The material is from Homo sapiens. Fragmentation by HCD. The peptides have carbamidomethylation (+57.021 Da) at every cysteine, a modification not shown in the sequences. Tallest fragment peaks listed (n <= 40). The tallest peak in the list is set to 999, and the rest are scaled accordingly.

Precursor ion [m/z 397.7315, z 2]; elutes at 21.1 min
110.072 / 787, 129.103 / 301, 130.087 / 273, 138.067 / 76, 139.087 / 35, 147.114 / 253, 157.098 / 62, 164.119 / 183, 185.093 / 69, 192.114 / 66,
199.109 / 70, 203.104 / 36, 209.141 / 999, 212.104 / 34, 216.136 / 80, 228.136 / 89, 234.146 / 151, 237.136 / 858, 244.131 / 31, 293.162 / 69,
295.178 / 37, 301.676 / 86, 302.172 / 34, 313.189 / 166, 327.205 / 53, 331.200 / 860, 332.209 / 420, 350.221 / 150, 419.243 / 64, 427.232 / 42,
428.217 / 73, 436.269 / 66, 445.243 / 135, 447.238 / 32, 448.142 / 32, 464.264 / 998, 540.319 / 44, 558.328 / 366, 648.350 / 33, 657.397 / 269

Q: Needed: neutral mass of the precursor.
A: M = (m/z − 1.00728) × 2 = 793.448 Da.

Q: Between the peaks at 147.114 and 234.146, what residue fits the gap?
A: A gap of 87.032 fits serine (S), residue mass 87.032.

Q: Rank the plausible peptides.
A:
* HVINPSK 99%

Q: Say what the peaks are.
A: imm. H 110.072, y1-H2O 129.103, y1-NH3 130.087, y1 147.114, int PS-CO 157.098, int PS 185.093, a2 209.141, int NP 212.104, y2-H2O 216.136, int IN 228.136, y2 234.146, b2 237.136, y3-H2O 313.189, int VIN 327.205, y3 331.200, b3-H2O 332.209, b3 350.221, y4-H2O 427.232, y4-NH3 428.217, a4 436.269, y4 445.243, b4-NH3 447.238, b4 464.264, y5-H2O 540.319, y5 558.328, b6 648.350, y6 657.397